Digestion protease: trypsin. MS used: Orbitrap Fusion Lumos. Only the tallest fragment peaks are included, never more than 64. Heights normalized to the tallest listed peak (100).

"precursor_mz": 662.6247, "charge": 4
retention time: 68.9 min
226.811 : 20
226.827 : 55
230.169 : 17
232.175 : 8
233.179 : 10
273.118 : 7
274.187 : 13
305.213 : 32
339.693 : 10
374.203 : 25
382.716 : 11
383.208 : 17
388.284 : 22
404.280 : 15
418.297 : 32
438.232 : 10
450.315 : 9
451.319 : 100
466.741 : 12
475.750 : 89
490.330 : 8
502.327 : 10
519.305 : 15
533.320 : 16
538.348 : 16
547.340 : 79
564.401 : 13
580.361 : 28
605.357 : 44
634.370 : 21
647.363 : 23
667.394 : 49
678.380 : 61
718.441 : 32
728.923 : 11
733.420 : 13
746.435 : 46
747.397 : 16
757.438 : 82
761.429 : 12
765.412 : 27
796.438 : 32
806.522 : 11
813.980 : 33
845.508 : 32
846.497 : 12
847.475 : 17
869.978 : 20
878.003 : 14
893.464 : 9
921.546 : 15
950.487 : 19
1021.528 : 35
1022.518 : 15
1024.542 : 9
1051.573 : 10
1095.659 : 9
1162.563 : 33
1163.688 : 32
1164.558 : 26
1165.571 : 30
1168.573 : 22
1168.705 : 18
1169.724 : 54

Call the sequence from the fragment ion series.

Precursor (4+) at m/z 662.6247: neutral mass 2646.470 Da.

The y series is read from the C-terminus and starts from water plus a proton (19.018):
y1 451.319: +432.301 = K(+304.21)
y2 580.361: +129.042 = E
y3 667.394: +87.033 = S
y4 796.438: +129.044 = E
y6 1024.542: +228.104 = possibly D + L/I, or E + V, or M + P, or N + N
Difference between MH+ and the last y ion: 1622.93 = an unassigned stretch

b-ion ladder, read starting at the N-terminus, from a single proton (1.007):
b1 418.297: +417.290 = L/I with the terminal +304.21
b2 547.340: +129.043 = E
b3 678.380: +131.040 = M
b4 765.412: +87.032 = S
b5 893.464: +128.052 = Q
b6 950.487: +57.023 = G
b7 1021.528: +71.041 = A

Given the precursor mass, the b ion at 1021.528 and the y ion at 1024.542 break bonds that are 602.41 apart: an unassigned stretch

Putting the steps together: (+304.21)-LEMSQGA{602.41}{228.104}ESEK(+304.21). This is not a full sequence. L is written for L/I.

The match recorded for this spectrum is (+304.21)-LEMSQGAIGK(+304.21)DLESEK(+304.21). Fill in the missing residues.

IGK(+304.21) weighs 602.408, for the gap of 602.41.
DL weighs 228.111, for the gap of 228.104.
Peptide mass: 2646.472 Da (calculated).

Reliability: 0.99
Ion assignments:
- 273.118: int(SQG)
- 305.213: cleaved tag
- 418.297: b(1)
- 451.319: y(1)
- 547.340: b(2)
- 580.361: y(2)
- 605.357: int(GK(+304.21)D)
- 667.394: y(3)
- 678.380: b(3)
- 718.441: int(IGK(+304.21)D)
- 728.923: y(7) 2+
- 747.397: b(4)-H2O
- 757.438: y(8) 2+
- 765.412: b(4)
- 796.438: y(4)
- 813.980: y(9) 2+
- 869.978: b(11) 2+
- 878.003: y(11) 2+
- 893.464: b(5)
- 950.487: b(6)
- 1021.528: b(7)
- 1024.542: y(6)